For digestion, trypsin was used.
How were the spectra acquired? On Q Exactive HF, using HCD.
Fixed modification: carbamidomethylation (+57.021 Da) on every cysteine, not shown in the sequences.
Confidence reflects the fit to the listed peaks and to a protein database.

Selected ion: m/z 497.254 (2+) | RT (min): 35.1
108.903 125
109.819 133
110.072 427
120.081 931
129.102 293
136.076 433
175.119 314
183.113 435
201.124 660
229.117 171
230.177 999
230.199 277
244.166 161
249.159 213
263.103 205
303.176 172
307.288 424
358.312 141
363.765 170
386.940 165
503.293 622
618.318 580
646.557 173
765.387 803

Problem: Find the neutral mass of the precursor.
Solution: Neutral mass: 992.493 Da; formula: (m/z − 1.00728) × 2.

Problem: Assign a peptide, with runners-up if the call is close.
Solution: EVFDSIQR
Probability: 0.99

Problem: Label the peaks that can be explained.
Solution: Imm-F (120.081), y6 (765.387), a2 (201.124), y4 (503.293), y5 (618.318), y1 (175.119), int. FD (263.103), y2 (303.176), b2 (229.117)

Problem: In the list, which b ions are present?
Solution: b2.

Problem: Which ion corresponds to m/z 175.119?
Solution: m/z 175.119 is due to y1, that is, the last residue (R), charge 1+.